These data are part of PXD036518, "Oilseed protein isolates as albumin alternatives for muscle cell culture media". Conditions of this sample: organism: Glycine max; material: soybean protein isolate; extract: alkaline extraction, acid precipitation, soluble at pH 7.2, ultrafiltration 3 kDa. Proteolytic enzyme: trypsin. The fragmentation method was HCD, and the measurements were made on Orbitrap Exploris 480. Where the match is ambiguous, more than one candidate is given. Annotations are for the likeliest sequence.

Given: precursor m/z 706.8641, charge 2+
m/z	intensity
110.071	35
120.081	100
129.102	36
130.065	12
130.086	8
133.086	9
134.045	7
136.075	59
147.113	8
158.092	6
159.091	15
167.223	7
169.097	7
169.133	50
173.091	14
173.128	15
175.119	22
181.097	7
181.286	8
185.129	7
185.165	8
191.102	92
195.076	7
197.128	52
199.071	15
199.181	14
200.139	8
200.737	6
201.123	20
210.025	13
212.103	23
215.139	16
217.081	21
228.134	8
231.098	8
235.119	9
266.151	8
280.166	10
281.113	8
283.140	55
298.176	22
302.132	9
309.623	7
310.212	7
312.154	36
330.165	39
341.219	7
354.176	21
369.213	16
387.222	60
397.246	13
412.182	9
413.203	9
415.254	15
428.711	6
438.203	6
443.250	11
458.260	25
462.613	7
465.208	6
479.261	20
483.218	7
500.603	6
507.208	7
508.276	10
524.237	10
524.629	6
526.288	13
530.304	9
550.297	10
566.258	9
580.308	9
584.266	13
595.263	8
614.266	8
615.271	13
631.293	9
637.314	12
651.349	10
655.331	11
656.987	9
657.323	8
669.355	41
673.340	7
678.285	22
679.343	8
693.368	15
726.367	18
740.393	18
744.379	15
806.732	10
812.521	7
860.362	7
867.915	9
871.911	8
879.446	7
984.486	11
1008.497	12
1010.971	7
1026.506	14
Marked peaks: 191.102 y2; 387.222 y4; 458.260 y5; 669.355 y7; 740.393 y8; 217.081 b2; 330.165 b3; 443.250 b4; 673.340 b6; 744.379 b7; 1026.506 b10; 173.091 y2-18; 369.213 y4-18; 651.349 y7-18; 199.071 b2-18; 312.154 b3-18; 526.288 b5-18; 655.331 b6-18; 726.367 b7-18; 1008.497 b10-18; 415.254 a4; 280.166 internal PVT-18; 283.140 internal APN; 298.176 internal PVT; 302.132 internal TEA; 354.176 internal APNA; 412.182 internal EAPN; 479.261 internal PNAPV; 580.308 internal PNAPVT
Candidate peptides:
* ESLITEAPNAPVTA: almost certain, 99%
Mods: none | Formula: C61H101N15O23 | Monoisotopic mass: 1411.7195 Da | Cleavages seen: 8 of 13